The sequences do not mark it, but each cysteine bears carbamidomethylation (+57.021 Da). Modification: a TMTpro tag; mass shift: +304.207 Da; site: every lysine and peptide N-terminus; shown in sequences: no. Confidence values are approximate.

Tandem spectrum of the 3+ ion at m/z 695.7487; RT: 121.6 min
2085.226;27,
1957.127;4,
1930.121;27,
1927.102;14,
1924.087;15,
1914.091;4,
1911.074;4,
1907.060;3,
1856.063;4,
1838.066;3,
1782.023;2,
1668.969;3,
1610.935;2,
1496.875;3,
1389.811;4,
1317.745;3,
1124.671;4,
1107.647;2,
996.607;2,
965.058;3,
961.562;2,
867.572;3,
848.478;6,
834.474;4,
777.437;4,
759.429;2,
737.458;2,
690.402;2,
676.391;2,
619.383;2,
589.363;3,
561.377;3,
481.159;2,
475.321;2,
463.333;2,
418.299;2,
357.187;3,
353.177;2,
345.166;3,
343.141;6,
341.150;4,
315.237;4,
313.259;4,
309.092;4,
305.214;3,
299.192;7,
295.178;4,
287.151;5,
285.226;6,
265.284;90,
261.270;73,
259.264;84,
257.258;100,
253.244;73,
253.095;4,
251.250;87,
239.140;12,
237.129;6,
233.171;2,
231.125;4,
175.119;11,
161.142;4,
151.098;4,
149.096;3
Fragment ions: {"y(1)": 175.119, "y(4)": 867.572, "y(5)": 996.607, "y(6)": 1124.671, "y(7)^2+": 619.383, "y(10)": 1496.875, "y(12)^2+": 834.474, "b(1)": 418.299, "b(2)": 475.321, "b(3)": 589.363, "b(4)": 676.391, "b(5)": 777.437, "b(6)": 848.478, "b(7)": 961.562, "y(3)-17": 737.458, "y(6)-17": 1107.647, "b(5)-18": 759.429, "precursor": 2085.226, "cleaved tag": 305.214}
Candidate: IGNSTAIQELFKR 0.90
Molecular formula: C81[13C]14H159N21[15N]4O26 | Error: +0.2 ppm | Explained intensity: 11% | Precursor neutral mass: 2084.224 Da | Termini: one end was not made by the enzyme

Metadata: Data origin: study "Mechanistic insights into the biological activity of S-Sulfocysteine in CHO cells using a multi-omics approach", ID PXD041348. Organism: Cricetulus griseus. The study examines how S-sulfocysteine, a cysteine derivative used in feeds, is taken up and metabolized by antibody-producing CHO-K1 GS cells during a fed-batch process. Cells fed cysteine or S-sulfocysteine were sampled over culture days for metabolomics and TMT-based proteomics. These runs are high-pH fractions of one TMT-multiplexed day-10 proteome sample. Enzymatic digestion was performed using trypsin. The instrument in this experiment was timsTOF Pro.